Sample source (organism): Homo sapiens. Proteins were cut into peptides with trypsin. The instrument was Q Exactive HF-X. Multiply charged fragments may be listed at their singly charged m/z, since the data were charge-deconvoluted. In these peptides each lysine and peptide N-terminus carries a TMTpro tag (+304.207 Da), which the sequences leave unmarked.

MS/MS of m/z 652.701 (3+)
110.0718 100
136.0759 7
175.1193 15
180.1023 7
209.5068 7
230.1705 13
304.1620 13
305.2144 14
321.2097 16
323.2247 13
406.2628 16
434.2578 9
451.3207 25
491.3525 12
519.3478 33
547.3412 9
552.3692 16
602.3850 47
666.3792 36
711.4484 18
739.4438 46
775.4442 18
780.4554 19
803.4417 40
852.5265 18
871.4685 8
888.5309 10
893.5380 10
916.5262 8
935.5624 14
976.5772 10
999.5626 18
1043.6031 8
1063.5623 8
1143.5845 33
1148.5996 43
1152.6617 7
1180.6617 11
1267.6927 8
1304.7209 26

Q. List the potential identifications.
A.
  TIM[+15.9949]HLM[+15.9949]INNTK - 0.99

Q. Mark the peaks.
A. imm H = 110.07, tag ion = 305.21, b1 = 406.26, y1 = 451.32, a2 = 491.35, b2 = 519.35, y2 = 552.37, b3-64 = 602.39, b3 = 666.38, b4-64 = 739.44, a4 = 775.44, y4 = 780.46, b4 = 803.44, b5-64 = 852.53, a5 = 888.53, y5 = 893.54, b5 = 916.53, y6-64 = 976.58, b6-64 = 999.56, b6 = 1063.56

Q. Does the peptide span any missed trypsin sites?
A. No.

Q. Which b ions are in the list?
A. b1, b2, b3, b4, b5 and b6.

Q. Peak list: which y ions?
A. y1, y2, y4 and y5.